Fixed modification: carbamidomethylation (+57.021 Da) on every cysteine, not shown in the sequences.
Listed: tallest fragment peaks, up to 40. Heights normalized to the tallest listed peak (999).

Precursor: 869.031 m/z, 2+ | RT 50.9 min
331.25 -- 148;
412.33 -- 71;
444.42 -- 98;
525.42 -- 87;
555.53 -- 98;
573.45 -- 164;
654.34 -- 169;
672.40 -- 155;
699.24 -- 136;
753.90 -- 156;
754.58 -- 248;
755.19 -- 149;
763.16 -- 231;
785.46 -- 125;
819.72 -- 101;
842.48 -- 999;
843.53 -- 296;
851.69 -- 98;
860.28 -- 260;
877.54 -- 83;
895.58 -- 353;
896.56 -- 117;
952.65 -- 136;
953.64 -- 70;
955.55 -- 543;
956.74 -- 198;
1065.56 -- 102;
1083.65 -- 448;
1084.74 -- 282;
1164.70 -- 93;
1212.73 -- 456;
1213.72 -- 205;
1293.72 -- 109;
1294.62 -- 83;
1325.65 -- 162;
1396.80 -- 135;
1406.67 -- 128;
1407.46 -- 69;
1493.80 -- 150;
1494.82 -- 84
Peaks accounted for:
331.25 → y3
444.42 → y4
573.45 → y5
672.40 → y6
785.46 → y7
842.48 → y8
955.55 → y9
1083.65 → y10
1212.73 → y11
1325.65 → y12
1396.80 → y13
699.24 → y13(2+)
763.16 → y14(2+)
819.72 → y15(2+)
412.33 → b4
525.42 → b5
654.34 → b6
895.58 → b8
952.65 → b9
1065.56 → b10
1164.70 → b11
1293.72 → b12
1493.80 → b14
753.90 → y14-H2O(2+)
877.54 → b8-H2O
860.28 → precursor-H2O(2+)
843.53 → y8 isotope
896.56 → b8 isotope
953.64 → b9 isotope
956.74 → y9 isotope
1084.74 → y10 isotope
1213.72 → y11 isotope
1294.62 → b12 isotope
1494.82 → b14 isotope
Sequence: VLQALEKIGIVEISPK [0.99]
Molecular formula: C80H141N19O23 | Explained intensity: 90% | Cleavages seen: 14 of 15 | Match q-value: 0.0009 | Neutral mass: 1736.047 Da

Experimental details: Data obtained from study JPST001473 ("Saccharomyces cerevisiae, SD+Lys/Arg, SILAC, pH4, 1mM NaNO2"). Taxonomy: Saccharomyces cerevisiae. Sample details: material: whole cells; medium: SD medium pH 4.0 with arginine and lysine; time: 1 h; extract: SDS-PAGE gel slice, trypsin digest; silac mix: light untreated control and heavy 1 mM NaNO2. Digestion: trypsin. Which instrument and fragmentation? LTQ Orbitrap and CID. MS2 resolution: low (0.5 m/z tolerance).